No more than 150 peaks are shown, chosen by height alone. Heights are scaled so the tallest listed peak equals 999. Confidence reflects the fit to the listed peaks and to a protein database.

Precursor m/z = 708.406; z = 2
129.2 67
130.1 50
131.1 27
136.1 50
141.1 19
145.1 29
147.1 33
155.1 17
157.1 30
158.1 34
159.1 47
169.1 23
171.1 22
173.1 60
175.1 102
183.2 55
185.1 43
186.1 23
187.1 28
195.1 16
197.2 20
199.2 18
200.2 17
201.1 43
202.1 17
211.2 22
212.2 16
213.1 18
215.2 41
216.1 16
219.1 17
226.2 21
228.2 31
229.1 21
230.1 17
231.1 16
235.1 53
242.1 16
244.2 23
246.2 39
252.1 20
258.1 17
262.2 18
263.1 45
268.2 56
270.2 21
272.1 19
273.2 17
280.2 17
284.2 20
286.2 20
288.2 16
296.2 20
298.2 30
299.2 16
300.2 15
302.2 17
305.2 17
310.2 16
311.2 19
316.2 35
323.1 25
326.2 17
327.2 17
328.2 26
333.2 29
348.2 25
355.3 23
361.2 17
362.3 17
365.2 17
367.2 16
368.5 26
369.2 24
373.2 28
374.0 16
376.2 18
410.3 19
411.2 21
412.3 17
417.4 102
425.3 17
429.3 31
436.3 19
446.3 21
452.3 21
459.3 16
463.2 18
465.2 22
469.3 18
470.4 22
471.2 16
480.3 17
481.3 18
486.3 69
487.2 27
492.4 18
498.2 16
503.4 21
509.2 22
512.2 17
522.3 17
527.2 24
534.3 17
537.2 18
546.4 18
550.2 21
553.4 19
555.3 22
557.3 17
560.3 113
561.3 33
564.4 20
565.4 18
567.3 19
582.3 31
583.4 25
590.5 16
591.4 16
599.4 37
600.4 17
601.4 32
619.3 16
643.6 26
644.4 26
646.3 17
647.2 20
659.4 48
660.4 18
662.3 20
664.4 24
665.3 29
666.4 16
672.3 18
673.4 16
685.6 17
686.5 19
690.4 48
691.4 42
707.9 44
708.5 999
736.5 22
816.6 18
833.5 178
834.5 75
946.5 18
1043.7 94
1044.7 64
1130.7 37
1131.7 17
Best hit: ATLSPIPHLPVDR
Certainty: 99%
Backbone bonds with an ion: 8 of 12; Source protein: Uncharacterized protein (Tb10.6k15.1120, Q38A46); Observed mass: 1414.797 Da
Ions assigned: a2 (145.1); b2-H2O (155.1); y1-H2O (157.1); y1-NH3 (158.1); b2 (173.1); y1 (175.1); b3-H2O (268.2); y2-H2O (272.1); b3 (286.2); b4 (373.2); y7^2 (417.4); b5-H2O (452.3); y4-NH3 (469.3); b5 (470.4); y4 (486.3); y4 iso1 (487.2); y5-NH3 (582.3); y5 (599.4); y5 iso1 (600.4); y7 (833.5); y7 iso1 (834.5); y8 (946.5); y9 (1043.7); y9 iso1 (1044.7); y10 (1130.7); y10 iso1 (1131.7)

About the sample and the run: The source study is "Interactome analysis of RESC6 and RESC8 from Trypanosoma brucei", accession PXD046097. The sample analysed here came from Trypanosoma brucei. The protease here was trypsin. Fragmentation by HCD; spectra measured on Orbitrap Fusion Lumos. Fragment tolerance: 0.5 m/z.